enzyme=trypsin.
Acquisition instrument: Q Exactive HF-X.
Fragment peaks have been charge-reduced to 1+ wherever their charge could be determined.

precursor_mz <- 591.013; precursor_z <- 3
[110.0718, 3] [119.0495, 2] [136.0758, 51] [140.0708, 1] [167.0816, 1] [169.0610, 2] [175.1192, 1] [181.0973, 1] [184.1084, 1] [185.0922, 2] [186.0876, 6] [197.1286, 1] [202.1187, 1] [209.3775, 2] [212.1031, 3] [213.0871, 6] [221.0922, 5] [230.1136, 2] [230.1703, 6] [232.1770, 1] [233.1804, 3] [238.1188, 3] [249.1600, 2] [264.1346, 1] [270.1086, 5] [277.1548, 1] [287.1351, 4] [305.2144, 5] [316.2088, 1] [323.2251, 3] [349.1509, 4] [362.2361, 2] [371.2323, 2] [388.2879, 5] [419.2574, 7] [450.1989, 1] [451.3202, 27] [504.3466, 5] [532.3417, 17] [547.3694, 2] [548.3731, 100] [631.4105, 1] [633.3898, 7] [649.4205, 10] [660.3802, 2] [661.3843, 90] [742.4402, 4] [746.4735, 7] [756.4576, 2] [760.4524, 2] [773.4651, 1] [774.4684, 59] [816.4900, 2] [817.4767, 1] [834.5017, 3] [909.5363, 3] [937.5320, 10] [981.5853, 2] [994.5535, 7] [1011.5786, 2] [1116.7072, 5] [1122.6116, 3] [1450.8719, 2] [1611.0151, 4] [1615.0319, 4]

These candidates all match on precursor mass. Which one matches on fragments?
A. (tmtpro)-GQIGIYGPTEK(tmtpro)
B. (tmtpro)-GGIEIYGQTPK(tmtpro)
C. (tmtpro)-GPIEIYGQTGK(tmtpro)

Best fit: B

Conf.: 99%
Peak assignments: 136.0758 Imm-Y, 186.0876 GQ internal, 202.1187 QT-CO internal, 212.1031 QT-H2O internal, 221.0922 YG internal, 230.1136 QT internal, 249.1600 IY-CO internal, 277.1548 IY internal, 287.1351 GQT internal, 305.2144 tag ion, 316.2088 y3-H2O++, 349.1509 YGQ internal, 362.2361 b1, 419.2574 b2, 450.1989 YGQT internal, 451.3202 y1, 504.3466 a3, 532.3417 b3, 548.3731 y2, 631.4105 y3-H2O, 633.3898 a4, 649.4205 y3, 661.3843 b4, 746.4735 a5, 756.4576 b5-H2O, 760.4524 y4-NH3, 774.4684 b5, 816.4900 y5-H2O, 817.4767 y5-NH3, 834.5017 y5, 909.5363 a6, 937.5320 b6, 994.5535 b7, 1122.6116 b8